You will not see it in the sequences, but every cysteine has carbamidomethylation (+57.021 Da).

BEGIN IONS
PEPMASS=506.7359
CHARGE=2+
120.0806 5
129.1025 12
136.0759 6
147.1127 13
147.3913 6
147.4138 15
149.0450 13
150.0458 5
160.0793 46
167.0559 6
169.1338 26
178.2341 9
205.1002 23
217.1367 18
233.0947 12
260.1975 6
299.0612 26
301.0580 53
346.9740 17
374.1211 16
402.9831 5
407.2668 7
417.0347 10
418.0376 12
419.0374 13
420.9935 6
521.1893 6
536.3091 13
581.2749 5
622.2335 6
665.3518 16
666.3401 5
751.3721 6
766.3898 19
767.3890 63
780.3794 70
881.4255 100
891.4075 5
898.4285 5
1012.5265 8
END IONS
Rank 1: MTDEEFLK, probability 99%
Mods: none; Molecular formula: C44H69N9O16S; Calculated monoisotopic mass: 1011.4583 Da; Species: Trichoplusia ni; Measured neutral mass: 1011.457 Da
Identified fragments: [(881.43, "y7"), (780.38, "y6"), (205.10, "a2"), (374.12, "int. DEE"), (665.35, "y5"), (536.31, "y4"), (147.11, "y1"), (129.10, "y1-H2O"), (233.09, "b2"), (407.27, "y3"), (260.20, "y2"), (521.19, "int. DEEF"), (120.08, "F immonium")]

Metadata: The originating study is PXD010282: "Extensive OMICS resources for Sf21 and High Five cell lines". The study covers Spodoptera frugiperda and Trichoplusia ni. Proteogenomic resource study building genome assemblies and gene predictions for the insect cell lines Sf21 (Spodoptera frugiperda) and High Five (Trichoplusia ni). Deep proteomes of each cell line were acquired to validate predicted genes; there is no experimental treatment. Recorded for this sample: strain: High Five; material: cells; extract: tryptic peptides, high pH reversed-phase prefractionated; method: MaxQuant Andromeda peak list, HCD FTMS. The digesting enzyme was trypsin. Where isotope peaks gave a fragment's charge, it was converted to its singly charged m/z.